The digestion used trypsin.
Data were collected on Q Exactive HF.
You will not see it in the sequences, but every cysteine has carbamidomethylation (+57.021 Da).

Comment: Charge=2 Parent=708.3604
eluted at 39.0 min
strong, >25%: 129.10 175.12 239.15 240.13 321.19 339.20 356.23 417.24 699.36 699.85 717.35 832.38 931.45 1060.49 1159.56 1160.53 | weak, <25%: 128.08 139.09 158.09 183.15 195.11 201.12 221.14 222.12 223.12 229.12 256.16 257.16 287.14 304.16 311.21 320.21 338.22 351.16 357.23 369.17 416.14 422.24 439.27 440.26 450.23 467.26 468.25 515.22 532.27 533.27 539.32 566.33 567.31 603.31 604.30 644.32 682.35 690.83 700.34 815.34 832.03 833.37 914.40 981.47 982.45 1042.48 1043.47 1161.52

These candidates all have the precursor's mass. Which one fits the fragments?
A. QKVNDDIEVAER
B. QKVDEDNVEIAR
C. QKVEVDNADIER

C
Count the b and y ions that match: 8 for A, 6 for B and 13 for C.

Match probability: 99%
Peak annotations:
239.15 → b2-H2O+
1060.49 → y9+
1159.56 → y10+
240.13 → b2-NH3+
832.38 → y7+
717.35 → y6+
931.45 → y8+
417.24 → y3+
339.20 → b3-NH3+
175.12 → y1+
699.36 → b6+
699.85 → prec-NH3++
356.23 → b3+
468.25 → b4-NH3+
338.22 → b3-H2O+
603.31 → y5+
1042.48 → y9-H2O+
257.16 → b2+
229.12 → int. VE
467.26 → b4-H2O+
532.27 → y4+
304.16 → y2+
1043.47 → y9-NH3+
201.12 → int. VE-CO
981.47 → b9-H2O+
815.34 → y7-NH3+
566.33 → b5-H2O+
567.31 → b5-NH3+
287.14 → y2-NH3+
682.35 → b6-NH3+
982.45 → b9-NH3+
416.14 → int. DNAD
158.09 → y1-NH3+